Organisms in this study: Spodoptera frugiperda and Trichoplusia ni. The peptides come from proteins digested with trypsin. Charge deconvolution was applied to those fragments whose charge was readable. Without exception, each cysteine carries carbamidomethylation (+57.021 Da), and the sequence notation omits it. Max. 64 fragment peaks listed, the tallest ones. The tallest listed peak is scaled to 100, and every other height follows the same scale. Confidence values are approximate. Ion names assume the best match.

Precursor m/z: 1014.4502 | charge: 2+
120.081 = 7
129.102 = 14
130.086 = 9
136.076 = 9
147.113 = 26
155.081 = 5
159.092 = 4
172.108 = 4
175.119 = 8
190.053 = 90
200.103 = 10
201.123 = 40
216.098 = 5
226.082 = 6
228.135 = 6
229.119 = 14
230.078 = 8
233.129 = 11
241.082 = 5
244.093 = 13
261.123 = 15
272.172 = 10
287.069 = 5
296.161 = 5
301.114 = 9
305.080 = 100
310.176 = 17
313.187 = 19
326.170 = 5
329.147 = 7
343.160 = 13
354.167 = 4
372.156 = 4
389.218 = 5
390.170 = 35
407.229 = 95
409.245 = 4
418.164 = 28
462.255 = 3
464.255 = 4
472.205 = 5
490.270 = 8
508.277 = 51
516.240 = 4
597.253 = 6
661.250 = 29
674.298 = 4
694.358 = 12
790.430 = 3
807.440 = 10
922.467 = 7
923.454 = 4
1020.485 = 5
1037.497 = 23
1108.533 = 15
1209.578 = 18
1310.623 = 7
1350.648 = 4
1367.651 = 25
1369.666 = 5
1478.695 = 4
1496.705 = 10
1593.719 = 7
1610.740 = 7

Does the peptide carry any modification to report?
Yes. Present: acetylation on the N-terminus and oxidation on M1.

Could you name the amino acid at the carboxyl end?
K (lysine).

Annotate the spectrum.
y1+ +K (147.113), y2+ +Y (310.176), y3+ +P (407.229), y4+ +T (508.277), y5+ +W (694.358), y6+ +L (807.440), y7+ +D (922.467), y8+ +D (1037.497), y9+ +A (1108.533), y10+ +T (1209.578), y11+ +T (1310.623), y12+ +G (1367.651), y14+ +NE (1610.740), b1+ +(+42.01)-M(+15.99) (190.053), b2+ +D (305.080), b3+ +I (418.164), b5+ +NE (661.250), y1-H2O+ (129.102), y1-NH3+ (130.086), y3-H2O+ (389.218), y4-H2O+ (490.270), y14-NH3+ (1593.719), b2-CH4SO+ (241.082), b2-H2O+ (287.069), b3-CH4SO+ (354.167), b5-CH4SO+ (597.253), a3+ (390.170), internal DI-CO (201.123), internal NE-CO (216.098), internal NE-H2O (226.082), internal IN (228.135), internal DI (229.119), internal PY-CO (233.129), internal NE (244.093), internal PY (261.123), internal NEG (301.114), internal DIN (343.160), internal DINE (472.205), Imm-Y (136.076), Imm-W (159.092)

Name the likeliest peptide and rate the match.
(+42.01)-M(+15.99)DINEGTTADDLWTPYK, high

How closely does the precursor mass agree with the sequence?
Theoretical m/z = 1014.4488, thus error = +1.4 ppm.

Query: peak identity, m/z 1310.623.
The peak at m/z 1310.623 belongs to y11+, i.e. the last 11 residues (TTADDLWTPYK), charge 1+.